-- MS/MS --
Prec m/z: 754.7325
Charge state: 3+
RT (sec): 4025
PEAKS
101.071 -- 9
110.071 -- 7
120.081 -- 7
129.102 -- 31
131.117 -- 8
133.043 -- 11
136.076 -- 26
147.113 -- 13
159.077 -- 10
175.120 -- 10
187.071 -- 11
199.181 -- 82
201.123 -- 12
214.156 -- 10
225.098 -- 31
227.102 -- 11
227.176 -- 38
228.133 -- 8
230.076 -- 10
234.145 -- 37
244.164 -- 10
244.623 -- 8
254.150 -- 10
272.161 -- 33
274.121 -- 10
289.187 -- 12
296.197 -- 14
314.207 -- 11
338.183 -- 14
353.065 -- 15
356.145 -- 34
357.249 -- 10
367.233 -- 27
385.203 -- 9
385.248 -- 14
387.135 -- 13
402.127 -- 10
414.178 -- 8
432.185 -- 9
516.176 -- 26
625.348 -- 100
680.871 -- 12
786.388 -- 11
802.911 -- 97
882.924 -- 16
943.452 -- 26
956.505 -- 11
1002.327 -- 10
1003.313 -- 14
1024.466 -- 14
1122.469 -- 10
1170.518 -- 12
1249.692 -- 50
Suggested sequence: LLSALC(+57.02)PEEPPVHSSAQIVSK (0.90)
Theoretical neutral mass: 2261.1726 Da | Error: +1.4 ppm | Matched intensity: 73% | Bond coverage: 9 of 20 | Protein: Translation initiation factor eIF2B subunit gamma (EIF2B3, Q9NR50) | Location: 329-349 | Neutral mass: 2261.176 Da
Fragment ions: 625.348 y12++, 802.911 y15++, 199.181 a2, 1249.692 y12, 227.176 b2, 234.145 y2, 356.145 int. PEE, 272.161 int. LSA, 225.098 int. HS, 129.102 y1-H2O, 367.233 b4-H2O, 516.176 int. C(+57.02)PEE, 882.924 y16++, 296.197 b3-H2O, 385.248 b4, 147.113 y1, 387.135 int. C(+57.02)PE, 680.871 y13-H2O++, 201.123 int. LS, 314.207 b3, 227.102 int. PE, 956.505 y9, 133.043 immonium C(cam), 159.077 int. SA, 254.150 int. LSA-H2O, 274.121 int. LC(+57.02), 357.249 a4, 101.071 immonium Q, 110.071 immonium H

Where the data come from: Sample origin: Homo sapiens. The sample: strain: U2OS; material: cells. Digestion of the proteins employed trypsin. For these measurements the instrument was Q Exactive.